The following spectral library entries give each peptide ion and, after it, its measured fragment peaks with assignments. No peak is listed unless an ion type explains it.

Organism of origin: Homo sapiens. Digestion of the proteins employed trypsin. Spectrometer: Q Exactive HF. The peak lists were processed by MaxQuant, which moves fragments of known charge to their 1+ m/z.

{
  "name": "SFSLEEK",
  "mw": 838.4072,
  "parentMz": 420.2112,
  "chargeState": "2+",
  "peak_mz": [147.113, 173.129, 183.113, 201.124, 207.113, 215.138, 235.107, 241.082, 243.133, 258.145, 259.092, 276.155, 322.139, 330.164, 387.187, 405.197, 518.281, 605.315, 752.377],
  "height": [113, 148, 38, 137, 1000, 18, 94, 17, 18, 146, 47, 138, 26, 64, 172, 51, 58, 390, 27],
  "assignment": ["y(1)", "internal SL-28", "internal SL-18", "internal SL", "a(2)", "internal LE-28", "b(2)", "internal EE-18", "internal LE", "y(2)-18", "internal EE", "y(2)", "b(3)", "internal SLE", "y(3)-18", "y(3)", "y(4)", "y(5)", "y(6)"]
}
Confidence: 99%